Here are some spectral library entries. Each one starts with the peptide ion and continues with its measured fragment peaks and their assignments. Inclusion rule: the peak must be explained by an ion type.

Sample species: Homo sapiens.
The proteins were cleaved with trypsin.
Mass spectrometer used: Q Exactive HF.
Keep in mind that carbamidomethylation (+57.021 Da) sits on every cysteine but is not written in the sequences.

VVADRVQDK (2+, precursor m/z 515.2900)
129.102 41 y1-18
130.087 17 y1-17
147.113 24 y1
171.113 5 internal-VA
171.149 100 a2
199.144 27 b2
262.140 6 y2
372.187 4 y3-18
465.755 29 y8^2
541.306 6 b5
645.369 8 y5
760.391 6 y6
813.423 6 y7-18
814.407 9 y7-17
831.432 100 y7
883.463 5 b8
930.498 22 y8
Reliability: very strong